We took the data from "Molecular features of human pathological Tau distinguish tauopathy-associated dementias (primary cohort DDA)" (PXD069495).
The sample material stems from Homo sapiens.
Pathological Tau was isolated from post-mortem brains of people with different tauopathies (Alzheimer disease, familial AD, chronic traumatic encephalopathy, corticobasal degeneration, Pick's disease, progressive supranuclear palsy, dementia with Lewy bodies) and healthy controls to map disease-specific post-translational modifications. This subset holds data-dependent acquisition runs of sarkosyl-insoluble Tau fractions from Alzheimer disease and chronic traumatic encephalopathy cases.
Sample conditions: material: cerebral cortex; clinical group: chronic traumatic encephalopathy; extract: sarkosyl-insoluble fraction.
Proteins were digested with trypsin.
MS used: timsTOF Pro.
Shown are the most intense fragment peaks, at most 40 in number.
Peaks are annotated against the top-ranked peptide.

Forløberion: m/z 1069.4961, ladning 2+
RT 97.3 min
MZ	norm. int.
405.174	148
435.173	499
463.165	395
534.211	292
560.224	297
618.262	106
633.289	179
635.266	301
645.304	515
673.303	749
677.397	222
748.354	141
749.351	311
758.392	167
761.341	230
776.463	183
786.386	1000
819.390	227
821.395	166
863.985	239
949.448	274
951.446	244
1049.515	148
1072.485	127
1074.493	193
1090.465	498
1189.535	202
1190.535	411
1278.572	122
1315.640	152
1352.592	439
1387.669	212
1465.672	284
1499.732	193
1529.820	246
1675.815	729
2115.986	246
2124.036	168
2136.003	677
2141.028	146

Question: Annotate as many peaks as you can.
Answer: y3 (405.17), a4 (435.17), b4 (463.17), y4 (534.21), b5 (560.22), y5 (633.29), a6 (645.30), b6 (673.30), a7 (758.39), y6 (761.34), b7 (786.39), b8 (949.45), y9 (1090.47), y10 (1189.54), y11 (1352.59), y12 (1465.67), y14 (1675.82)

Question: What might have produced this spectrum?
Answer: [Gln->pyro-Glu]-QM[Oxidation]GFPLIYVEAEQVEDDR
Confidence: very strong

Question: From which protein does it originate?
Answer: Puromycin-sensitive aminopeptidase (NPEPPS, P55786), residues 500 to 517.

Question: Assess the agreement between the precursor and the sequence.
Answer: The expected m/z is 1069.4910, making the error +4.8 ppm.